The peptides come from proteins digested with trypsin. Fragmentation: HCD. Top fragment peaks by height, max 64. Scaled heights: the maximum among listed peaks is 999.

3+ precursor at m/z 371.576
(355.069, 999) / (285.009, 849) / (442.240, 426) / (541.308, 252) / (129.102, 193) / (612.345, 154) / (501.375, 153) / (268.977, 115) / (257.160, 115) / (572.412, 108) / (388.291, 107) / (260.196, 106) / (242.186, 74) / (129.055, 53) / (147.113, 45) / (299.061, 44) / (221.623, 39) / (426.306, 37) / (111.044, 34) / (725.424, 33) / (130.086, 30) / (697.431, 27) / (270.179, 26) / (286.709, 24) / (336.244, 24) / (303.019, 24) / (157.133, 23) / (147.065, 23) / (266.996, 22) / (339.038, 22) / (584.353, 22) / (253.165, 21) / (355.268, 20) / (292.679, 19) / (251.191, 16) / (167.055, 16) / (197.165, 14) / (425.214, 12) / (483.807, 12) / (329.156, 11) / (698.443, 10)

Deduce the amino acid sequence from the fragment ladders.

The precursor is at m/z 371.576, its charge is 3+, and its neutral mass is 1111.706 Da.

y ions: C-terminus first, starting mass water plus a proton (19.018):
y1 147.113: +128.095 = K
y2 260.196: +113.083 = L/I
y3 388.291: +128.095 = K
y4 501.375: +113.084 = L/I
y5 572.412: +71.037 = A
MH+ minus the last y ion: 540.30 = residues not identified by this step

b series | from N-terminus | start H+ (1.007):
b(n) 442.240: +441.233 = residues not identified by this step
b(n) 541.308: +99.068 = V
b(n) 612.345: +71.037 = A
b(n) 725.424: +113.079 = L/I
What remains between the final b ion and the whole peptide (MH+, less water)? 369.28 = residues not identified by this step

Partial sequence: (441.233 Da)VALKLK. L = Leu or Ile.

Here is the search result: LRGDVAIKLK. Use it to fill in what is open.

441.233 = LRGD (calculated 441.234)
The whole peptide comes to 1111.708 Da, against 1111.706 measured.

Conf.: 0.99
Matched peaks: y(1)-H2O (129.102), y(1)-NH3 (130.086), y(1) (147.113), b(4)²⁺ (221.623), y(2)-H2O (242.186), y(4)²⁺ (251.191), b(2)-NH3 (253.165), y(2) (260.196), y(5)²⁺ (286.709), internal RGD (329.156), y(6)²⁺ (336.244), internal IKL (355.268), y(3) (388.291), b(4)-NH3 (425.214), internal AIKL (426.306), b(4) (442.240), b(9)²⁺ (483.807), y(4) (501.375), b(5) (541.308), y(5) (572.412), a(6) (584.353), b(6) (612.345), a(7) (697.431), b(7) (725.424)